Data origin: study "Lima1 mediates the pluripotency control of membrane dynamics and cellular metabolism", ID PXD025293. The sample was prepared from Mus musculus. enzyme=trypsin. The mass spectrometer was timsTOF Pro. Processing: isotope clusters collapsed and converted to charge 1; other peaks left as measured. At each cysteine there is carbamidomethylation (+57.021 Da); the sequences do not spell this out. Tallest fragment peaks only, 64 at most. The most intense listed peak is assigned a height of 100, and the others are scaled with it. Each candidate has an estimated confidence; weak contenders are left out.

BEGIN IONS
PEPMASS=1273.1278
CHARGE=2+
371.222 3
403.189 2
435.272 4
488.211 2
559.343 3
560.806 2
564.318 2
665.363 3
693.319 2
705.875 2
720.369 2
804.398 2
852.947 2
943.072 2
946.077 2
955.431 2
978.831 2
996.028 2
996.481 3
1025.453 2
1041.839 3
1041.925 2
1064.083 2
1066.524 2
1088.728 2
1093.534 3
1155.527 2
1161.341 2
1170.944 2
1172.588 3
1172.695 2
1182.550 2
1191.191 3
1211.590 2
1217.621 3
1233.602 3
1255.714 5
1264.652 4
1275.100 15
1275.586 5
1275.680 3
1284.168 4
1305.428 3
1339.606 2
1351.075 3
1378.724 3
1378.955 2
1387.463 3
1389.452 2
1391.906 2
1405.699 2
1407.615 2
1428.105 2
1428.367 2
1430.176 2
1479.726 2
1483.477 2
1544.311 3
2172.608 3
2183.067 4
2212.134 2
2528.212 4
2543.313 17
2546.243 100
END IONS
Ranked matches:
  TYVLQNSM(ox)LPSIWDM(ox)GLELFR, probability 0.90
Modifications: oxidation on M8 and oxidation on M15
Intensity explained: 5%
Cleavages seen: 5 of 20
Order not fixed by the main ion series: T1-L9, P10-I12, D14-L17, L19-R21
Assignments:
y3	435.272
y4	564.318
y8	996.481
b9	1066.524
y9	1182.550
y12	1479.726